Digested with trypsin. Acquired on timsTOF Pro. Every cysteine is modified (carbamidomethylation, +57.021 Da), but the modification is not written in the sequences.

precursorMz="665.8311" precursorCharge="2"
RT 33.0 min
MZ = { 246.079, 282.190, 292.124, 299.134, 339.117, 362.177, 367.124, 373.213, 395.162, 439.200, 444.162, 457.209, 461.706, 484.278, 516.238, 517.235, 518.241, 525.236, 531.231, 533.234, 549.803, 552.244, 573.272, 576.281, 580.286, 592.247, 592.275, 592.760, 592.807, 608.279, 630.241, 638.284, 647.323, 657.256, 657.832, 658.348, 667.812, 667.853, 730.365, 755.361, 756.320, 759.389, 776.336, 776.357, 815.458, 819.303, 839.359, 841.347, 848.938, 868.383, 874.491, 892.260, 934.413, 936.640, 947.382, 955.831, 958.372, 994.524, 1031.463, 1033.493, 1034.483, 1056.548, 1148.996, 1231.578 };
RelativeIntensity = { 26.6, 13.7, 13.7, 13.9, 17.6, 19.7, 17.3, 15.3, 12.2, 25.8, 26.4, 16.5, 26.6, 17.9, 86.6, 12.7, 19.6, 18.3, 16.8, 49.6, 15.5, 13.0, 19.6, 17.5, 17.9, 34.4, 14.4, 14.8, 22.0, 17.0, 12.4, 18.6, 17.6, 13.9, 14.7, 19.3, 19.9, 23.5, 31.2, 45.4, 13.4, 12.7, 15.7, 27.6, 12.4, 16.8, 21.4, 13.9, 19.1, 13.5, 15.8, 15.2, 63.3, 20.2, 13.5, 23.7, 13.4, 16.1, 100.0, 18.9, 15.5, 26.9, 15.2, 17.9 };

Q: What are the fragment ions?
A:
484.278	b(5)
516.238	y(9)++
576.281	y(4)
647.323	y(5)
776.357	y(6)
934.413	y(8)
1031.463	y(9)
1231.578	y(11)

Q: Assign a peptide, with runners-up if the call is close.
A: VSLPSAEAWNEK
Certainty: 0.99

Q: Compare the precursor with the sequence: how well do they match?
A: The calculated m/z equals 665.8355; accordingly, the error equals -6.6 ppm.